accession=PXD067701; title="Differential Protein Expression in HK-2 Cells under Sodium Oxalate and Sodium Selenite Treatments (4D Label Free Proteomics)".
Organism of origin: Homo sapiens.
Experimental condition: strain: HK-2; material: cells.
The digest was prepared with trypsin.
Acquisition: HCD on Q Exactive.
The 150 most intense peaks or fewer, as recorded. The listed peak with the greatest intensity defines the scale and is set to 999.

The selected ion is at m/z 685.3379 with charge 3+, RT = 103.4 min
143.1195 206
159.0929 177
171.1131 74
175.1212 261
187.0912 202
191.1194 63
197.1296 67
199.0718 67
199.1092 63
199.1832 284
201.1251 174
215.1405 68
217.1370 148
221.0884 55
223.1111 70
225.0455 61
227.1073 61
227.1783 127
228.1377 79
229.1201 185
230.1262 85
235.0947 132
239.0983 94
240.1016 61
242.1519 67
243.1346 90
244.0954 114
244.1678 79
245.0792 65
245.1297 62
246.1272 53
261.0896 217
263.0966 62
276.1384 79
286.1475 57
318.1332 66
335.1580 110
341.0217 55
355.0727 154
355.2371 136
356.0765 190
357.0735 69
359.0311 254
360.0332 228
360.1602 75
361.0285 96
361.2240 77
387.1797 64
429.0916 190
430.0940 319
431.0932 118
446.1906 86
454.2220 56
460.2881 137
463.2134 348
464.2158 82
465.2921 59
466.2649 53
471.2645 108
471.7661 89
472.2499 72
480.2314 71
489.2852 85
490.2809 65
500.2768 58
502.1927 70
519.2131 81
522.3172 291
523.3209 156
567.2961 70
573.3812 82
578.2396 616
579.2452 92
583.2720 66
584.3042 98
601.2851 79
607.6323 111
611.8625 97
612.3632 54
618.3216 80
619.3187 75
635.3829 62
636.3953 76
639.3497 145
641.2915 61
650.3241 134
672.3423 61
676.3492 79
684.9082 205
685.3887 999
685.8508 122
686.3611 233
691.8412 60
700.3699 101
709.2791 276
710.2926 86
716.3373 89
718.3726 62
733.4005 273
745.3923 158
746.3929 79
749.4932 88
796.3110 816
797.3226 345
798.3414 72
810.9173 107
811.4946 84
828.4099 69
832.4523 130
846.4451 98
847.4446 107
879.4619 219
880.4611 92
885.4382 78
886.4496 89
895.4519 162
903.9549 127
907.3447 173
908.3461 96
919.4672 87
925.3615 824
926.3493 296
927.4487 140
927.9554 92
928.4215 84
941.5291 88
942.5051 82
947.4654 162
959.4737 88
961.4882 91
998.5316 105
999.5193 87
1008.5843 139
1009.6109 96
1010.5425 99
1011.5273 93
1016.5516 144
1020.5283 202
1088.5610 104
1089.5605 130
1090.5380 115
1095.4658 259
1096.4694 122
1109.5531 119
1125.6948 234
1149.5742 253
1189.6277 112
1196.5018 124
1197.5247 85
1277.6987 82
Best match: LLQFQDLTGIESMDQC[Carbamidomethyl]R
Est. probability: 99%
Mass error: +15.1 ppm; Share of listed intensity explained: 27%; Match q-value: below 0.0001; Protein: FAS-associated factor 2 (FAF2, Q96CS3); Residues: 17-33; Species: Homo sapiens; Precursor neutral mass: 2052.992 Da
Assigned peaks:
* 175.1212 = y1
* 335.1580 = y2
* 463.2134 = y3
* 578.2396 = y4
* 709.2791 = y5
* 796.3110 = y6
* 925.3615 = y7
* 1095.4658 = y9
* 1196.5018 = y10
* 227.1783 = b2
* 355.2371 = b3
* 745.3923 = b6
* 1016.5516 = b9
* 446.1906 = y3-NH3
* 907.3447 = y7-H2O
* 941.5291 = b8-H2O
* 942.5051 = b8-NH3
* 998.5316 = b9-H2O
* 999.5193 = b9-NH3
* 199.1832 = a2
* 464.2158 = y3 isotope
* 579.2452 = y4 isotope
* 746.3929 = b6 isotope
* 908.3461 = y7-H2O isotope
* 1096.4694 = y9 isotope
Another precursor seems to contribute: MMSVYNHVLEEVESLNR (3+, m/z 684.00): y4 489.2852, y5 618.3216, y7 846.4451, y9 1088.5610